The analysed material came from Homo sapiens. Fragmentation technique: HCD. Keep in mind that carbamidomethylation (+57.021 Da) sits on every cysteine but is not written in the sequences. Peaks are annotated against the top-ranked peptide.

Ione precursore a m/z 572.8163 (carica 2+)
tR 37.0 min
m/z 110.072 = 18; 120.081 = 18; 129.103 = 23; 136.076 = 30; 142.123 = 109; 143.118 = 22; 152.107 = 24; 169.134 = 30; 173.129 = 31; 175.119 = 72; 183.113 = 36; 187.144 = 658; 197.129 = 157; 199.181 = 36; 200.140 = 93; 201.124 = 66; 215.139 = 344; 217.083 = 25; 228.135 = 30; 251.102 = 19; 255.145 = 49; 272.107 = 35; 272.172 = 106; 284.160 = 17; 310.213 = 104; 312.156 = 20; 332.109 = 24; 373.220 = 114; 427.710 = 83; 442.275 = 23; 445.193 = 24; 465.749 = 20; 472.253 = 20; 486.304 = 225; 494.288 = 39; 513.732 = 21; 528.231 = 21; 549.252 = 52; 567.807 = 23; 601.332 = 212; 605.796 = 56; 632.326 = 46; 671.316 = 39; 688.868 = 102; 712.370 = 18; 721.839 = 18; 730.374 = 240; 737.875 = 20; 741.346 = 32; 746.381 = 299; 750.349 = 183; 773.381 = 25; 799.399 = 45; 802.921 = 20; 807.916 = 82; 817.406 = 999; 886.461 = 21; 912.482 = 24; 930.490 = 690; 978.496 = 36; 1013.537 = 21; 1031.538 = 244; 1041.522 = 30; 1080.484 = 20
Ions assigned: internal-IS-CO 173.13, y_1 175.12, internal-IS-H2O 183.11, a_2 187.14, b_2-H2O 197.13, internal-IS 201.12, b_2 215.14, internal-SE 217.08, y_2-NH3 255.15, y_2 272.17, b_3-H2O 310.21, internal-SED 332.11, y_3 373.22, internal-ISED 445.19, y_8^2 465.75, y_4 486.30, y_5 601.33, y_6-H2O 712.37, y_6 730.37, y_7-H2O 799.40, y_7 817.41, y_8-H2O 912.48, y_8 930.49, y_9-H2O 1013.54, y_9 1031.54
Top hit: ITISEDITPR, 0.99
Mods: none
Error: +3.9 ppm
Share of listed intensity explained: 71%
Bonds covered: 9 of 9
Protein match: AMSH-like protease (STAMBPL1, Q96FJ0)
Location: 40-49
Species: Homo sapiens
Precursor neutral mass: 1143.618 Da
Residues the ladder does not order: none